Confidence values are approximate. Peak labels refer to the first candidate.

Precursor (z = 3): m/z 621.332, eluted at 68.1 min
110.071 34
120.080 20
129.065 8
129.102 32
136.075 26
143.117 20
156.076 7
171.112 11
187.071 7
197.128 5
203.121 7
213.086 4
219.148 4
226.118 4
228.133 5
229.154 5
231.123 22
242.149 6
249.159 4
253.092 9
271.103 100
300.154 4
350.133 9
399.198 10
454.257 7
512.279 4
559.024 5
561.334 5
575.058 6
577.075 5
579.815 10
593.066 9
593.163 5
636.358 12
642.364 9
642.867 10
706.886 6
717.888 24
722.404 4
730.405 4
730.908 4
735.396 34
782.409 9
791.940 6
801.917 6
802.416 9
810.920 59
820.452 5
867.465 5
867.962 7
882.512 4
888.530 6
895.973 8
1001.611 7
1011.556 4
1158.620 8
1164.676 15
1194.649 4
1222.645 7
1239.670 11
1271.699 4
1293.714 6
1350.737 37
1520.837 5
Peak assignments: H immonium (110.07) | F immonium (120.08) | b2 (129.07) | Y immonium (136.08) | internal-GL-28 (143.12) | internal-GL (171.11) | internal-GE (187.07) | internal-GLG (228.13) | b3 (242.15) | y2-18 (253.09) | y2 (271.10) | internal-LGE (300.15) | internal-GEY (350.13) | y3 (399.20) | y4 (512.28) | y9^2 (579.82) | y10^2 (636.36) | y11^2 (717.89) | y12^2 (782.41) | y13-18^2 (801.92) | y13-18^2 iso1 (802.42) | y13^2 (810.92) | y14^2 (867.47) | y14^2 iso1 (867.96) | y7 (882.51) | y15^2 (895.97) | y8 (1011.56) | y9 (1158.62) | y10 (1271.70)
Suggested sequence: AGLGEYLFERLTLKHD
Reliability: very strong
PTMs: none | Chemical formula: C85H132N22O25 | Calculated monoisotopic mass: 1860.9734 Da | Share of listed intensity explained: 58% | Backbone bonds with an ion: 12 of 15 | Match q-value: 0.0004 | Protein: Ferritin light chain (FTL, P02792) | Location: 160-175 | Protein's organism: Homo sapiens

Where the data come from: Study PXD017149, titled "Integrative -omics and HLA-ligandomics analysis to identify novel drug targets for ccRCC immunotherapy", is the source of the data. organism=Homo sapiens. Recorded for this sample: material: tumor tissue; clinical group: clear cell renal cell carcinoma; extract: HLA class II peptides (Tü39 and L243 immunoprecipitation). The analysis was done without digesting the sample with a protease. MS2 spectra: HCD, acquired on LTQ Orbitrap.